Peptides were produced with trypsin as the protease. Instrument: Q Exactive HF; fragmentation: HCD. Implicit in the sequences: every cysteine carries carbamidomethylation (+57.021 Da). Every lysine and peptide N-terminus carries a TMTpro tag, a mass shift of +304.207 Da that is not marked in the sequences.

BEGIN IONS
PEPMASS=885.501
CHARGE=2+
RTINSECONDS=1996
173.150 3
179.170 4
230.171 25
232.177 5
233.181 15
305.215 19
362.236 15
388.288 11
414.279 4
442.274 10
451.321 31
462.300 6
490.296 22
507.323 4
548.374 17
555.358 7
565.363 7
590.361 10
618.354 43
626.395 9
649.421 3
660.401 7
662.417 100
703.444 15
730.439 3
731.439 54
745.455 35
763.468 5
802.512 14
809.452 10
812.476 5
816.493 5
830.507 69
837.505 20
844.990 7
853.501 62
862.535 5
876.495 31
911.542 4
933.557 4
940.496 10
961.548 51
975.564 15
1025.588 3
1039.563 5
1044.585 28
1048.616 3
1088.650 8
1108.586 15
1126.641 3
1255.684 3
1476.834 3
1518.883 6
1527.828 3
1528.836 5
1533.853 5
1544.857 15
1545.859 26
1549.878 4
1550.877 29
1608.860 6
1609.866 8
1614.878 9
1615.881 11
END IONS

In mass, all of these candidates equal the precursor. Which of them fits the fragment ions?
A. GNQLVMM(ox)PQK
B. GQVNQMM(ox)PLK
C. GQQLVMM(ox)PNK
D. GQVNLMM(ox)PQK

GQQLVMM(ox)PNK (C). Match counts for b and y ions: 3 for A, 3 for B, 13 for C and 4 for D.

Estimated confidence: high, 99%
Annotation:
451.321: y1
565.363: y2
662.417: y3
809.452: y4
940.496: y5
1039.563: y6
362.236: b1
490.296: b2
618.354: b3
731.439: b4
830.507: b5
961.548: b6
1108.586: b7
745.455: y4-CH4SO
975.564: y6-CH4SO
1088.650: y7-CH4SO
1044.585: b7-CH4SO
1255.684: b9-CH4SO
462.300: a2
590.361: a3
703.444: a4
802.512: a5
933.557: a6
853.501: prec-CH4SO(2+)
876.495: prec-H2O(2+)
305.215: tag ion